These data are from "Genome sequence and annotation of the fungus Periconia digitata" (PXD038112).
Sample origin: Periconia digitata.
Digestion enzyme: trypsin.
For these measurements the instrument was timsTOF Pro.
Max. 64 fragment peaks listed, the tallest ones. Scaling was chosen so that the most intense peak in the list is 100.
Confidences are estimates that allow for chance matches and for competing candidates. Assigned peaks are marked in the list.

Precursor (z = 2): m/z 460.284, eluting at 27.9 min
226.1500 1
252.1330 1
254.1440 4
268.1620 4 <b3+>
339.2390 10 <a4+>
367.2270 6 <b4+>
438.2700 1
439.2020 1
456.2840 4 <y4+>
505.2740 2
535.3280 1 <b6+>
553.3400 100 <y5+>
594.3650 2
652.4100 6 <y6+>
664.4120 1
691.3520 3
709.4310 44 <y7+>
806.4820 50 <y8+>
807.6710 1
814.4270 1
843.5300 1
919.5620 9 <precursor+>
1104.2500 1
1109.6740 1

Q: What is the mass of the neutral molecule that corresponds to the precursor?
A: 918.553 Da [(m/z − 1.00728) × 2].

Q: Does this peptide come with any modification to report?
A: No reportable modification.

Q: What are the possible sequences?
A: LPGVPALRP
Confidence: almost certain, 99%
Close rivals: none found

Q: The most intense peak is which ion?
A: The signal at m/z 553.3400 corresponds to y5+, namely the last 5 residues (PALRP), charge 1+.

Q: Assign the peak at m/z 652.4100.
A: The ion at m/z 652.4100 is y6+, corresponding to the last 6 residues (VPALRP), charge 1+.

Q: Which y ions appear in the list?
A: y4, y5, y6, y7 and y8.

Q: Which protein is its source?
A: 60S ribosomal protein L34 (PDIGIT_LOCUS7723, A0A9W4UET1), residues 52 to 60.